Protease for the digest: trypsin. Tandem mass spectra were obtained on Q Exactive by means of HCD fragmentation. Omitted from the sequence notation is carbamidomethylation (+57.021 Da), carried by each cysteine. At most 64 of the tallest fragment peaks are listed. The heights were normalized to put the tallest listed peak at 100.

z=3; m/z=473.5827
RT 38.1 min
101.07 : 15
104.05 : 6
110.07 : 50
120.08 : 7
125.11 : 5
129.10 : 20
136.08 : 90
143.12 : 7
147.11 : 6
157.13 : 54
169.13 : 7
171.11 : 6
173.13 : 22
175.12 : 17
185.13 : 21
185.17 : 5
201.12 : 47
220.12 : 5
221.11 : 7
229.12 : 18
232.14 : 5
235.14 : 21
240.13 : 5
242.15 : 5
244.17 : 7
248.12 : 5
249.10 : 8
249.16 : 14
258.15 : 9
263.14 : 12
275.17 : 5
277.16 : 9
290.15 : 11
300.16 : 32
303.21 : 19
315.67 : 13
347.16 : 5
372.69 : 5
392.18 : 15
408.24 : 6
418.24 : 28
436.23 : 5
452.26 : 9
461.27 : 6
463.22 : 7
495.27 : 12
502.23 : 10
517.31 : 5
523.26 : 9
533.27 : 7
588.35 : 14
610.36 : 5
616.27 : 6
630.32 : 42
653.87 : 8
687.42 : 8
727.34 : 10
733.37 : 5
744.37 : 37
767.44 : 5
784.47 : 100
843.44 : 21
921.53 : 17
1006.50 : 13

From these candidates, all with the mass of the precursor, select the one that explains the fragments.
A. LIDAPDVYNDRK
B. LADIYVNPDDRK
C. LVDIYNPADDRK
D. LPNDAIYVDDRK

Best fit: B
Matching b and y ions: 4 for A, 12 for B, 4 for C and 4 for D.

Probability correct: 99%
Peak assignments:
* 129.10 = y1-H2O
* 136.08 = imm(Y)
* 147.11 = y1
* 157.13 = a2
* 185.13 = b2
* 300.16 = b3
* 303.21 = y2
* 315.67 = y5++
* 372.69 = y6++
* 392.18 = internal DIY
* 418.24 = y3
* 463.22 = internal ADIY
* 533.27 = y4
* 630.32 = y5
* 727.34 = y6-NH3
* 744.37 = y6
* 843.44 = y7
* 1006.50 = y8